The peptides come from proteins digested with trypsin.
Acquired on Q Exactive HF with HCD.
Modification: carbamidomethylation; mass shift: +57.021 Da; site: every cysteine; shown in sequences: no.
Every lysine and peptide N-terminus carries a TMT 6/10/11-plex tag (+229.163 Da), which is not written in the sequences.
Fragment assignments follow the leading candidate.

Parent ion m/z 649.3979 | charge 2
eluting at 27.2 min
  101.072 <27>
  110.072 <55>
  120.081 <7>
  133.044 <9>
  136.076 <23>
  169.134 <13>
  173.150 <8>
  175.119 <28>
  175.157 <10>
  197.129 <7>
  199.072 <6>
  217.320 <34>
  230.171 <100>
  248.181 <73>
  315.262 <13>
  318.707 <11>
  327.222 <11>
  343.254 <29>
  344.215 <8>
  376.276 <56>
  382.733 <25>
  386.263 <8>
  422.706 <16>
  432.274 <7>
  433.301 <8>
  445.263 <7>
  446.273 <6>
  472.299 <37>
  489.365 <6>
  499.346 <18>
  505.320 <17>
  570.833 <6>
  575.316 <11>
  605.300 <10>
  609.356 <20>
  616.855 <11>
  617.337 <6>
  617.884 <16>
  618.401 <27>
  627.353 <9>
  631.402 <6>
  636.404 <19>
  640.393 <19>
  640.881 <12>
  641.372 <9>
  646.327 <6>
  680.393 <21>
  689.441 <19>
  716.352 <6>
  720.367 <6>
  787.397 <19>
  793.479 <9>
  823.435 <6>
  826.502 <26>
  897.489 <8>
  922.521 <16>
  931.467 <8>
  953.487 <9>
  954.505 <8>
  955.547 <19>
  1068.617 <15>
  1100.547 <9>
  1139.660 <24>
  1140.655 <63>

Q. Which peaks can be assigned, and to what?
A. 230.171 (cleaved tag), 376.276 (y1), 110.072 (imm. H), 472.299 (b2), 343.254 (b1), 618.401 (y3), 826.502 (y5), 680.393 (b4), 609.356 (b3), 689.441 (y4), 955.547 (y6), 640.393 (precursor-18^2+), 505.320 (y2), 922.521 (b6), 315.262 (a1), 640.881 (precursor-17^2+), 793.479 (b5)

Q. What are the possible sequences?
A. LEHALEK
Match confidence: 0.99

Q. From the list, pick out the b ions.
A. b1, b2, b3, b4, b5 and b6.

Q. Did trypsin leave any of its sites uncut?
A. None present.

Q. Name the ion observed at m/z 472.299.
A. Ion b2 is the peak at m/z 472.299: the first 2 residues (LE), charge 1+.